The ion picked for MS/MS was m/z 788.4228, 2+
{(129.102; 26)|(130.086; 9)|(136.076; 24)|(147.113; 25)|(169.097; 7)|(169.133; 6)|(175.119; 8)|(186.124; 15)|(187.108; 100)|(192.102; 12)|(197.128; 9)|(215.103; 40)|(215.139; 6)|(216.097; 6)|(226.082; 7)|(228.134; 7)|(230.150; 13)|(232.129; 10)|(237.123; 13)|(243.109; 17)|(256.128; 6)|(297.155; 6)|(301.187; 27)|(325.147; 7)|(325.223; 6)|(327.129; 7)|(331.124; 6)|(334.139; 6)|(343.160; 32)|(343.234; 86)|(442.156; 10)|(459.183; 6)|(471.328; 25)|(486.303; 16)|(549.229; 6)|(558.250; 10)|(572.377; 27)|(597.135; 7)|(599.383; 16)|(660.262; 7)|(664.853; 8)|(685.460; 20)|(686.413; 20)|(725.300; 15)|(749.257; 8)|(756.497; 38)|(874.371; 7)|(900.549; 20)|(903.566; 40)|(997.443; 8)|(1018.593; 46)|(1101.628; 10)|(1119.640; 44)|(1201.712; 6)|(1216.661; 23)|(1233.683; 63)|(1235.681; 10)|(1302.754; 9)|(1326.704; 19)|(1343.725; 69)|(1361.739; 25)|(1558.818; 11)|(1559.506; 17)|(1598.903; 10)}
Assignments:
ion	m/z
y1	147.113
y3	343.234
y4	471.328
y5	572.377
y6	685.460
y7	756.497
y8	903.566
y9	1018.593
y10	1119.640
y11	1233.683
y12	1361.739
b2	215.103
b3	343.160
b5	558.250
y1-18	129.102
y1-17	130.086
y3-18	325.223
y10-18	1101.628
y11-17	1216.661
y12-18	1343.725
b3-18	325.147
a2	187.108
internal PV-28	169.133
internal PV	197.128
internal LT	215.139
internal NT	216.097
internal VQ	228.134
internal TK	230.150
internal QN	243.109
internal NTD	331.124
internal DFA	334.139
internal QNTD	459.183
Likeliest peptide: DVQNTDFALTKPVK (confidence 99%)
Elemental formula: C70H114N18O23
Monoisotopic mass: 1574.8304 Da
Source protein: Uncharacterized protein (NVIE_003100, A0A060HCP5)
Protein positions: 166-179
Residues the ladder does not order: D1-V2, P12-V13

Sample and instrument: The sample derives from Nitrososphaera viennensis EN76. Membrane fractions were isolated by ultracentrifugation, solubilised with DDM and separated by 3-12% BN-PAGE or 15% SDS-Tricine-PAGE. Gel bands were reduced, alkylated and digested with trypsin, chymotrypsin or GluC, then desalted on C18 StageTips. Analysis by nanoLC-MS/MS on a Q Exactive HF-X with HCD. Sample details: strain: EN76; material: membrane fraction; medium: freshwater medium with ammonium chloride and pyruvate; setting: continuous bioreactor culture; extract: n-dodecyl-beta-D-maltoside solubilised membrane proteins, gel bands. Peptides were produced with trypsin as the protease. Charge deconvolution was applied to those fragments whose charge was readable.